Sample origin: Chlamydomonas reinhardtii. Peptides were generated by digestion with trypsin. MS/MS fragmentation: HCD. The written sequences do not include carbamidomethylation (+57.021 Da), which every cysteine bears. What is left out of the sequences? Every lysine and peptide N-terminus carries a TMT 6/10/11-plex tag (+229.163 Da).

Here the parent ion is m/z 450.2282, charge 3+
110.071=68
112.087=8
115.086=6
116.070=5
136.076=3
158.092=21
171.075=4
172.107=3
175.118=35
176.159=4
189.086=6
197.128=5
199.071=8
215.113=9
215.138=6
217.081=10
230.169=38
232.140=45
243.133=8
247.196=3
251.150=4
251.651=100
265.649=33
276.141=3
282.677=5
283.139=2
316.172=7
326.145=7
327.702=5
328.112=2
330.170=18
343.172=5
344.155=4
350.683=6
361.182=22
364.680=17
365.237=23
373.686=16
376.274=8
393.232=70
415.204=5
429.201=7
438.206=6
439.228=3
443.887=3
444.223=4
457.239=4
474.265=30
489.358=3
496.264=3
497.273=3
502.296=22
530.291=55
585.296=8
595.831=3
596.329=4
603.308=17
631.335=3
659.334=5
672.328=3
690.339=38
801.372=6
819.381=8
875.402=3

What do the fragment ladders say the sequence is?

Charge 3+ and m/z 450.2282 put the neutral mass of the precursor at 1347.663 Da.

y ladder, starting at 19.018 for water plus a proton, read from the C-terminus:
y1 175.118: +156.100 = R
y2 232.140: +57.022 = G
y3 361.182: +129.042 = E
y4 474.265: +113.083 = L/I
y5 603.308: +129.043 = E
y6 690.339: +87.031 = S
y7 819.381: +129.042 = E
What remains between the final y ion and the whole peptide (MH+)? 529.29 = a gap, perhaps H + Y, or N + W, after taking off the terminal +229.16

Stepping through the b ions from the N-terminus, beginning from a proton (1.007):
b1 393.232: +392.225 = Y with the terminal +229.16
b2 530.291: +137.059 = H
b3 659.334: +129.043 = E
b5 875.402: +216.068 = a gap, perhaps D + T, or E + S

Record: peptide YHESELEGR, matched; mass 1347.662 Da, calculated. The mass differences alone cannot distinguish L from I.

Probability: 0.99
Fragment matches: [(110.071, "immonium H"), (112.087, "immonium R-NH3"), (136.076, "immonium Y"), (158.092, "y1-NH3"), (175.118, "y1"), (189.086, "int ES-CO"), (199.071, "int ES-H2O"), (215.113, "y2-NH3"), (215.138, "int EL-CO"), (217.081, "int ES"), (230.169, "cleaved tag"), (232.140, "y2"), (243.133, "int EL"), (265.649, "b2(2+)"), (330.170, "b3(2+)"), (343.172, "y3-H2O"), (344.155, "y3-NH3"), (361.182, "y3"), (364.680, "b4-H2O(2+)"), (365.237, "a1"), (373.686, "b4(2+)"), (393.232, "b1"), (429.201, "b5-H2O(2+)"), (438.206, "b5(2+)"), (444.223, "parent-H2O(3+)"), (457.239, "y4-NH3"), (474.265, "y4"), (502.296, "a2"), (530.291, "b2"), (585.296, "y5-H2O"), (603.308, "y5"), (631.335, "a3"), (659.334, "b3"), (672.328, "y6-H2O"), (690.339, "y6"), (801.372, "y7-H2O"), (819.381, "y7"), (875.402, "b5")]